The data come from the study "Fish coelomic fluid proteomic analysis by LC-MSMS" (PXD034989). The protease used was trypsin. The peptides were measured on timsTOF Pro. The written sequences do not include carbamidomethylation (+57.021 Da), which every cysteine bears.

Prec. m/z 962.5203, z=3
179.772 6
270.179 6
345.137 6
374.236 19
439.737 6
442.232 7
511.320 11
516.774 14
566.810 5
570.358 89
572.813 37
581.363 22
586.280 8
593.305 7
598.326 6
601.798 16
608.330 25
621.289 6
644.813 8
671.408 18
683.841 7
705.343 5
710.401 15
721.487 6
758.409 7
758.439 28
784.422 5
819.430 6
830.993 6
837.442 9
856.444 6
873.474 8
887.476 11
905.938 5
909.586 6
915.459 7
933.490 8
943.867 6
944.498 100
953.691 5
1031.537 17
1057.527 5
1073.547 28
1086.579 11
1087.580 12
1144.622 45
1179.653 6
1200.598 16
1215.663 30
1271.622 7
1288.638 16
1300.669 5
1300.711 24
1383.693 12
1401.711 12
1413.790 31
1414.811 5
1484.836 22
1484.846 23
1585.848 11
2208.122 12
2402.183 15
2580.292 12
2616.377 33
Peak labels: 374.236 (y3 +VQK), 570.358 (y5 +PV), 671.408 (y6 +T), 758.439 (y7 +S), 887.476 (y8 +E), 944.498 (y9 +G), 1073.547 (y10 +E), 1288.638 (y12 +SQ), 644.813 (y12++), 1401.711 (y13 +L), 1585.848 (y15 +IA), 2616.377 (y24), 270.179 (b3 +GLV), 581.363 (b6 +PTL), 710.401 (b7 +E), 873.474 (b8 +Y), 1087.580 (b10 +TI), 1300.711 (b12 +NV), 1413.790 (b13 +I), 1484.836 (b14 +A), 1271.622 (y12-NH3), 1383.693 (y13-H2O), 784.422 (y15-H2O++), 345.137 (int. SQE), 705.343 (int. PTLEYT)
Peptide: GLVPTLEYTINVIALSQEGESTPVVQK - confident
Mass error: -1.5 ppm; Matched intensity: 56%; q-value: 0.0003